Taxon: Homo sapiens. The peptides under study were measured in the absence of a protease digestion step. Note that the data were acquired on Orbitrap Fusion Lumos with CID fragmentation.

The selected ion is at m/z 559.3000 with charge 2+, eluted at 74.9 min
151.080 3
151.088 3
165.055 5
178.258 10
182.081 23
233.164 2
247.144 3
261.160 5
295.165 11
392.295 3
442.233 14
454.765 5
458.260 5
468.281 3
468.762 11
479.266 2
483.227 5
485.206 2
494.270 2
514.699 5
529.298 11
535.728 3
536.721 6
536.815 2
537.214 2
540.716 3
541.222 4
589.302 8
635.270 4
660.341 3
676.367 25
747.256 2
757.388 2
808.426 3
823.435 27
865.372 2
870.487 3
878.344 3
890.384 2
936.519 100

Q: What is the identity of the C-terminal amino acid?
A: Tyrosine [Y].

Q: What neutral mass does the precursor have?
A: It comes to 1116.585 Da, via (m/z − 1.00728) × 2.

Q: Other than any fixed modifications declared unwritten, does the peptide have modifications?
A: No reportable modification.

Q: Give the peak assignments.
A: {"y(1)": 182.08, "y(2)": 295.17, "y(3)": 442.23, "y(4)": 589.30, "y(5)": 660.34, "b(4)": 458.26, "b(5)": 529.30, "b(6)": 676.37, "b(7)": 823.44, "b(8)": 936.52, "b(8)++": 468.76, "int. FL-CO": 233.16, "int. FL": 261.16, "int. AFFL": 479.27}

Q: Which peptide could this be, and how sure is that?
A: KSLEAFFLY
Probability: 0.99

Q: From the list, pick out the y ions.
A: y1, y2, y3, y4 and y5.